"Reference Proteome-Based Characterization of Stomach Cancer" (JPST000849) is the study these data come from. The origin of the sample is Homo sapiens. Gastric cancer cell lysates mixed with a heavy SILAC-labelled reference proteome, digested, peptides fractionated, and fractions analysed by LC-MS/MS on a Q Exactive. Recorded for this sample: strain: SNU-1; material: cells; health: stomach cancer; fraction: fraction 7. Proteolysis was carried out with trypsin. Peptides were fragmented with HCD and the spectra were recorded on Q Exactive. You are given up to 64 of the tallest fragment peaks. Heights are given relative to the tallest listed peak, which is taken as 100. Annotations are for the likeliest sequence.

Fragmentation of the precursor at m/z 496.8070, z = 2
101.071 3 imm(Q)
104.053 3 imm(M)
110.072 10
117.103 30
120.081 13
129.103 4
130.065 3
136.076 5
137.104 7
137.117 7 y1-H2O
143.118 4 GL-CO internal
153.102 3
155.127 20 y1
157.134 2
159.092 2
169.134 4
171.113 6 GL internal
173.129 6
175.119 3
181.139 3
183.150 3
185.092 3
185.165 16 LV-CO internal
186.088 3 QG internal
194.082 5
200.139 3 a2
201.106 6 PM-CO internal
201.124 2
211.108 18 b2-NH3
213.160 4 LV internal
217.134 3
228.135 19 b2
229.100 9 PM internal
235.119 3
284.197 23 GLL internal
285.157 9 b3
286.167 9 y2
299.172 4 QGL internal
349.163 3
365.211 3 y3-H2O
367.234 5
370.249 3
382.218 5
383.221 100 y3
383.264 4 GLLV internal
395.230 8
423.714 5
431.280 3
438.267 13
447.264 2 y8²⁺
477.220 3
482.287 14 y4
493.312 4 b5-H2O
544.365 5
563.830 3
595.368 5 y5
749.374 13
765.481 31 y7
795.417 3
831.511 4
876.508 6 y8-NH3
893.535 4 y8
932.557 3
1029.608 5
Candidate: VQGLLVPMK[+8.0142]
Confidence in the match: very high
PTMs: a heavy SILAC label on K9
Calculated mass: 991.5980 Da
Source protein: Nuclear pore complex protein Nup214 (NUP214, P35658)
Location: 84-92
Taxon: Homo sapiens
Neutral mass: 991.599 Da
Order not fixed by the main ion series: none